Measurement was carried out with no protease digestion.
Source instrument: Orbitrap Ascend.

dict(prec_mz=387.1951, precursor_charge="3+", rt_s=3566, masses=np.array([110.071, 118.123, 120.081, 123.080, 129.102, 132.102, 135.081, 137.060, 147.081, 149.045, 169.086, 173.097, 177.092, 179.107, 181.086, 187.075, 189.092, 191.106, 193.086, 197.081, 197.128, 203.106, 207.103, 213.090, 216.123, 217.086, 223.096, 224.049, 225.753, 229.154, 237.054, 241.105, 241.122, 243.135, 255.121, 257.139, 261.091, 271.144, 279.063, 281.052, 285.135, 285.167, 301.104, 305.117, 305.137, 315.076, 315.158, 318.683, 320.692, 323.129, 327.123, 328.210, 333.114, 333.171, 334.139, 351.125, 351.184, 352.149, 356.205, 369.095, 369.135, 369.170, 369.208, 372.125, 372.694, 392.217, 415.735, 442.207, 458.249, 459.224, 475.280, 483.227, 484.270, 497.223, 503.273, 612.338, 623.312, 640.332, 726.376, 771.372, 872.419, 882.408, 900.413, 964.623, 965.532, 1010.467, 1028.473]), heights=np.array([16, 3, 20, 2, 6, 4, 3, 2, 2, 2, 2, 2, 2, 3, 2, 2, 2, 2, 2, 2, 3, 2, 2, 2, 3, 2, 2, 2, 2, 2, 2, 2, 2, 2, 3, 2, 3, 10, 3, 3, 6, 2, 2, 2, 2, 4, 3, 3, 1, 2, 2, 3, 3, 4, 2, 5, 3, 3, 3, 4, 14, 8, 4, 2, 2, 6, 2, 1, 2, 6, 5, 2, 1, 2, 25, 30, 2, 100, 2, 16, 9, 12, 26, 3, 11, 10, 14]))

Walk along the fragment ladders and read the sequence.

Precursor at m/z 387.1951 and 3+, hence neutral mass 1158.563 Da.

b ladder, read from the N-terminal end, beginning with a proton (1.007):
b2 285.167: +284.160 = possibly Q + R (order not shown)
b3 356.205: +71.038 = A
b4 503.273: +147.068 = F
b5 640.332: +137.059 = H
b6 771.372: +131.040 = M
b7 900.413: +129.041 = E
b8 1028.473: +128.060 = Q
Spacing between the final b ion and MH+ minus water: 113.09 = L/I

Partial sequence: {284.160}AFHMEQL. Each L may be isoleucine.

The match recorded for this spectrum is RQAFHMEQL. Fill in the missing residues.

284.160 = RQ (calculated 284.160)
Peptide mass: 1158.560 Da (calculated).

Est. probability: 0.99
Peak labels:
* 110.071 = Imm-H
* 120.081 = Imm-F
* 132.102 = y1
* 243.135 = y2-NH3
* 257.139 = int(FH-CO)
* 261.091 = int(ME)
* 285.135 = int(FH)
* 285.167 = b2
* 328.210 = a3
* 356.205 = b3
* 475.280 = a4
* 503.273 = b4
* 612.338 = a5
* 640.332 = b5
* 771.372 = b6
* 872.419 = a7
* 882.408 = b7-H2O
* 900.413 = b7
* 1010.467 = b8-H2O
* 1028.473 = b8